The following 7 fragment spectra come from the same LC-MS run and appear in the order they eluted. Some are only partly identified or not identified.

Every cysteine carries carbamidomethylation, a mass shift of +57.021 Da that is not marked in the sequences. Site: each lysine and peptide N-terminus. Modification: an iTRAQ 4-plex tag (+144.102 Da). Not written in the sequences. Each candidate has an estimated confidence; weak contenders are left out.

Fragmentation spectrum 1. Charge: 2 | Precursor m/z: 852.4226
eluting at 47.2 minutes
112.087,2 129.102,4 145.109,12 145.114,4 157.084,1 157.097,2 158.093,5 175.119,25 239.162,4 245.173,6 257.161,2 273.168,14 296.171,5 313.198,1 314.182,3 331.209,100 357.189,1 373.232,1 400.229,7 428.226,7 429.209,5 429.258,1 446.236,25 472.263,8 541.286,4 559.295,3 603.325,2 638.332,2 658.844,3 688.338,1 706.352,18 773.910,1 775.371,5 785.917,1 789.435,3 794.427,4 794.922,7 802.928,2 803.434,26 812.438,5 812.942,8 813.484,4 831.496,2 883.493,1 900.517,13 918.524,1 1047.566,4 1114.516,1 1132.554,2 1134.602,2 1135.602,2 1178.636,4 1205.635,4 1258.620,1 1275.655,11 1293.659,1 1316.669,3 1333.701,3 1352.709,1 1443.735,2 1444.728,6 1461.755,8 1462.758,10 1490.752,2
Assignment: QQASKSPY(ph)N(deam)GVR
Confidence: 0.85
Annotation: {"y1": 175.119, "y3": 331.209, "y4": 446.236, "b1": 273.168, "b3": 472.263, "b4": 559.295, "b5": 831.496, "b6": 918.524, "y1-NH3": 158.093, "y2-NH3": 257.161, "y3-H2O": 313.198, "y3-NH3": 314.182, "y4-H2O": 428.226, "y4-NH3": 429.209, "b4-H2O": 541.286, "b5-H2O": 813.484, "b6-H2O": 900.517, "a1": 245.173, "a2": 373.232, "parent-H3PO4++": 803.434, "int(GV-CO)": 129.102, "int(GV)": 157.097, "imm(R-NH3)": 112.087, "intact tag": 145.109}

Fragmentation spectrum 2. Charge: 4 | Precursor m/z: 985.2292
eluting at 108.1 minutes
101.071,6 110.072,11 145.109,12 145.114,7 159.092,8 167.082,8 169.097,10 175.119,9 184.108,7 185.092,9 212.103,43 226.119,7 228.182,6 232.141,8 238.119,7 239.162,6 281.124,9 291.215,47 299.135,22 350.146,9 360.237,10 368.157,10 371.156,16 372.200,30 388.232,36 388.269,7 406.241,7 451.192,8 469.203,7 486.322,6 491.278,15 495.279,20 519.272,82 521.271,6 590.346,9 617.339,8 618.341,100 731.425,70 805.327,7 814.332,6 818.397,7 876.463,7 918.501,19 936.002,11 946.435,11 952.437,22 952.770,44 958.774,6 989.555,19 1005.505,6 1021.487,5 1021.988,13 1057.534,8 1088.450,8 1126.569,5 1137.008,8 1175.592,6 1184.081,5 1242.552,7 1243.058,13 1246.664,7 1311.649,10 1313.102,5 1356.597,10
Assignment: GSVMVLPNSSTPSADLEAQQTTHREAS(ph)PSTLNDK as its M+1 isotope
Confidence: 0.65
Lower-ranked matches: GSVMVLPNSSTPSADLEAQQT(ph)THREASPSTLNDK as its M+1 isotope [0.10]; GSVMVLPNSSTPSADLEAQQTT(ph)HREASPSTLNDK as its M+1 isotope [0.10]
The fragments leave the site open.
Annotation (best match): {"y1": 291.215, "y2": 406.241, "y7": 918.501, "b3": 388.232, "b4": 519.272, "b5": 618.341, "b6": 731.425, "y15-NH3++": 946.435, "y17-H3PO4++": 1005.505, "y19-H3PO4++": 1126.569, "y20-H3PO4++": 1184.081, "y23-H3PO4++": 1311.649, "a3": 360.237, "a4": 491.278, "a5": 590.346, "int(PS-H2O)": 167.082, "int(PN-CO)": 184.108, "int(PS)": 185.092, "int(PN)": 212.103, "int(PNS-H2O)": 281.124, "int(PNS)": 299.135, "int(PSAD)": 371.156, "imm(Q)": 101.071, "imm(H)": 110.072, "intact tag": 145.109}

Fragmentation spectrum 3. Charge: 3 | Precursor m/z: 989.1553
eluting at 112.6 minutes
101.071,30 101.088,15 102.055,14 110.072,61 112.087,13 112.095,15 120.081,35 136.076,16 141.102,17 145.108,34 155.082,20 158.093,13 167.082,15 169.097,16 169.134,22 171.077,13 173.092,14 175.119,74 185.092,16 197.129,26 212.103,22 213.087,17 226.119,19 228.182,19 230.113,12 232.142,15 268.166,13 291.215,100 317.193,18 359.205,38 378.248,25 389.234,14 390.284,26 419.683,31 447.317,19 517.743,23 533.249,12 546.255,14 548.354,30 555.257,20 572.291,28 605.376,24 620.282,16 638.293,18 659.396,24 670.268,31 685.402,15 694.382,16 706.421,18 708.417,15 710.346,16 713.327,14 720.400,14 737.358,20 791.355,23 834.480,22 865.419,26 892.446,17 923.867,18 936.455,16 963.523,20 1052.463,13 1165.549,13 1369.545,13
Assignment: N(deam)GFS(ph)SVQATQLQTTQSVEGATGSAVK
Confidence: 0.90
Annotation: {"y1": 291.215, "y2": 390.284, "y4": 548.354, "y5": 605.376, "y6": 706.421, "y7++": 389.234, "y8": 834.480, "y9": 963.523, "b4-H3PO4": 533.249, "b5-H3PO4": 620.282, "a1": 232.142, "int(GAT-H2O)": 212.103, "int(GAT)": 230.113, "imm(Q)": 101.071, "imm(E)": 102.055, "imm(F)": 120.081, "intact tag": 145.108}

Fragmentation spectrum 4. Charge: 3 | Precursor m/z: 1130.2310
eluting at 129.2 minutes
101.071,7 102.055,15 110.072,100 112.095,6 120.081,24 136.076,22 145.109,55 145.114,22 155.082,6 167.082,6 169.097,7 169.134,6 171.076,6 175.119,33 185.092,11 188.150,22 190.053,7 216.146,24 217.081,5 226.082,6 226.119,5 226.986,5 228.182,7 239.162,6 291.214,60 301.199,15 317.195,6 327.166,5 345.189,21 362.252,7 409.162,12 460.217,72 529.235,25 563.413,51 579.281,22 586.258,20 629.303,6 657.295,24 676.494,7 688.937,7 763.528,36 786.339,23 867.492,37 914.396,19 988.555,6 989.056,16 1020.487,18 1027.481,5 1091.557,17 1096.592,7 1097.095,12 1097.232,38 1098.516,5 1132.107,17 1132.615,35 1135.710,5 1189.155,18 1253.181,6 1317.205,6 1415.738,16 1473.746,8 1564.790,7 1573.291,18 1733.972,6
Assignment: AEDS(ph)GAEQLASEIEPSREESWVSIKK as its M+1 isotope
Confidence: 0.99
Annotation: {"y1": 291.214, "y2": 563.413, "y3": 676.494, "y4": 763.528, "y7": 1135.710, "y12": 1733.972, "y12++": 867.492, "y14++": 988.555, "y16++": 1096.592, "y17++": 1132.107, "y20++": 1317.205, "b1": 216.146, "b2": 345.189, "b3": 460.217, "y23-H3PO4++": 1415.738, "b4-H3PO4": 529.235, "b5-H3PO4": 586.258, "b6-H3PO4": 657.295, "b7-H3PO4": 786.339, "b8-H3PO4": 914.396, "b9-H3PO4": 1027.481, "b10-H3PO4": 1098.516, "a1": 188.150, "a2": 317.195, "parent-H3PO4+++": 1097.232, "int(PS-H2O)": 167.082, "int(PS)": 185.092, "int(SE)": 217.081, "imm(Q)": 101.071, "imm(E)": 102.055, "intact tag": 145.109, "y14++ M+1": 989.056, "y16++ M+1": 1097.095, "y17++ M+1": 1132.615}

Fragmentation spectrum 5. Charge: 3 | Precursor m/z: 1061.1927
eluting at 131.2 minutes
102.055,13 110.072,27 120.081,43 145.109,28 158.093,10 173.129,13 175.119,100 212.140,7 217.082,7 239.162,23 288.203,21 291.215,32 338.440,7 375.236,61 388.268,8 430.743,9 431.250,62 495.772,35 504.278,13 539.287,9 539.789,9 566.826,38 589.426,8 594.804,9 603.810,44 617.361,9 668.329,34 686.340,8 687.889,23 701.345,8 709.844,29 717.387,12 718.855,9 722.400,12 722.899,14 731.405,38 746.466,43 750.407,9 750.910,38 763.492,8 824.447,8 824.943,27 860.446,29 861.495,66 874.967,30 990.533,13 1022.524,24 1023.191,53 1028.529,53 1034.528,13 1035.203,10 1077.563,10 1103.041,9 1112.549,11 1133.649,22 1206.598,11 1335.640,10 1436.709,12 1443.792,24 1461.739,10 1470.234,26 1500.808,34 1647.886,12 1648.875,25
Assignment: KSLEDESQETFGS(ph)LEKENLESLR as its M+1 isotope
Confidence: 0.55
Lower-ranked matches: KSLEDESQ(deam)ET(ph)FGSLEKENLESLR [0.45]
Annotation (best match): {"y1": 175.119, "y2": 288.203, "y3": 375.236, "y4": 504.278, "y5": 617.361, "y6": 731.405, "y7": 860.446, "y8++": 566.826, "y10++": 687.889, "b4": 746.466, "b5": 861.495, "b5++": 431.250, "b6": 990.533, "b6++": 495.772, "b7": 1077.563, "b7++": 539.287, "y1-NH3": 158.093, "y11-H3PO4": 1443.792, "y11-H3PO4++": 722.400, "y12-H3PO4": 1500.808, "y12-H3PO4++": 750.910, "y13-H3PO4": 1647.886, "y13-H3PO4++": 824.447, "y14-H3PO4++": 874.967, "b8-NH3++": 594.804, "b10-NH3++": 709.844, "a3": 589.426, "int(ES)": 217.082, "imm(E)": 102.055, "imm(F)": 120.081, "intact tag": 145.109, "b7++ M+1": 539.789, "y11-H3PO4++ M+1": 722.899, "y13-H3PO4++ M+1": 824.943}

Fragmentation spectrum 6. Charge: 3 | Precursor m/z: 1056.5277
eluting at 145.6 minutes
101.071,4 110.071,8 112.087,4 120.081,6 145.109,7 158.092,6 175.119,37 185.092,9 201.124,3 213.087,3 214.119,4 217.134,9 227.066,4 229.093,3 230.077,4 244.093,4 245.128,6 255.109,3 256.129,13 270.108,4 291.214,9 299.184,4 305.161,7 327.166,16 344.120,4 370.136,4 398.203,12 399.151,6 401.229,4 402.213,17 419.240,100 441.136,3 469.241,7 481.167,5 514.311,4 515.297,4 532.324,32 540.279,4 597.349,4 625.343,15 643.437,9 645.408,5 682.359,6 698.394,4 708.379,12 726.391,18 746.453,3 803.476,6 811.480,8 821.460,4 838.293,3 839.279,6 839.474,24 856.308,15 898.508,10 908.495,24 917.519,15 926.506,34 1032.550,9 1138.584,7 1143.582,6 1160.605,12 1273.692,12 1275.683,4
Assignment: PGPTQTLSPN(deam)GENNNDIIQDNGTIIPFR
Confidence: 0.85
Annotation: {"y1": 175.119, "y3": 419.240, "y4": 532.324, "y5": 645.408, "y6": 746.453, "y7": 803.476, "y8": 917.519, "y9": 1032.550, "y10": 1160.605, "y11": 1273.692, "b2": 299.184, "b5": 625.343, "b6": 726.391, "b7": 839.474, "b8": 926.506, "b10": 1138.584, "y1-NH3": 158.092, "y2-NH3": 305.161, "y3-H2O": 401.229, "y3-NH3": 402.213, "y4-H2O": 514.311, "y4-NH3": 515.297, "y10-NH3": 1143.582, "b6-H2O": 708.379, "b7-H2O": 821.460, "b8-H2O": 908.495, "a5": 597.349, "a6": 698.394, "a7": 811.480, "a8": 898.508, "int(SP)": 185.092, "int(LS)": 201.124, "int(PN(deam))": 213.087, "int(PF-CO)": 217.134, "int(NN)": 229.093, "int(ND)": 230.077, "int(EN)": 244.093, "int(PF)": 245.128, "int(GPT)": 256.129, "int(PN(deam)G)": 270.108, "int(PTQ)": 327.166, "int(NND)": 344.120, "int(PN(deam)GE)": 399.151, "imm(Q)": 101.071, "imm(R-NH3)": 112.087, "imm(F)": 120.081, "intact tag": 145.109}

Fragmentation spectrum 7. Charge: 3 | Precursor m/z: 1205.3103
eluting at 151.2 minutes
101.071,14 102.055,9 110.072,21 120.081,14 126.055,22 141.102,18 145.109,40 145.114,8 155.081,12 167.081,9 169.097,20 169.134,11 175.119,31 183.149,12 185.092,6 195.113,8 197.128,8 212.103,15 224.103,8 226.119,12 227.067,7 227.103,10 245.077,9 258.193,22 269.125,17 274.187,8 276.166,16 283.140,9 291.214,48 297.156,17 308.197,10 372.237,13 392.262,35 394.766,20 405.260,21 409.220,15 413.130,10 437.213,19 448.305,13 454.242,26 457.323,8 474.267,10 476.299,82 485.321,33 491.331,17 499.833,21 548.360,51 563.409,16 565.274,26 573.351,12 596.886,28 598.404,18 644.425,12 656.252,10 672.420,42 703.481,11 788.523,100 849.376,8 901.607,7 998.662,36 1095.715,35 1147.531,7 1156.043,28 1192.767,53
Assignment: LFAPVPFPS(ph)GSTEDVSPGGGPAQPPPLPQKK as its M+2 isotope
Confidence: 0.35
Lower-ranked matches: LFAPVPFPSGSTEDVS(ph)PGGGPAQPPPLPQKK as its M+2 isotope [0.25]; LFAPVPFPSGS(ph)TEDVSPGGGPAQPPPLPQKK as its M+2 isotope [0.20]; LFAPVPFPSGST(ph)EDVSPGGGPAQPPPLPQKK as its M+2 isotope [0.10]
The fragments leave the site open.
Annotation (best match): {"y1": 291.214, "y2": 563.409, "y4": 788.523, "y4++": 394.766, "y5": 901.607, "y6": 998.662, "y6++": 499.833, "y7": 1095.715, "y7++": 548.360, "y8": 1192.767, "y8++": 596.886, "b1": 258.193, "b2": 405.260, "b3": 476.299, "b4": 573.351, "b5": 672.420, "y1-NH3": 274.187, "a3": 448.305, "a5": 644.425, "int(AP-CO)": 141.102, "int(PG)": 155.081, "int(SP-H2O)": 167.081, "int(AP)": 169.097, "int(PV-CO)": 169.134, "int(SP)": 185.092, "int(PP)": 195.113, "int(PV)": 197.128, "int(PGG)": 212.103, "int(QP)": 226.119, "int(ED-H2O)": 227.067, "int(ED)": 245.077, "int(PGGG)": 269.125, "int(GGPA)": 283.140, "int(PAQ)": 297.156, "int(PPL)": 308.197, "int(PGGGPA)": 437.213, "imm(Q)": 101.071, "imm(E)": 102.055, "imm(F)": 120.081, "intact tag": 145.109}

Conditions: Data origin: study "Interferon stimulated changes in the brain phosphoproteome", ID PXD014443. Sample: Mus musculus. Sample details: material: primary astrocytes; extract: singly phosphorylated peptides; fraction: 2. Digestion protease: trypsin. Instrument | Q Exactive.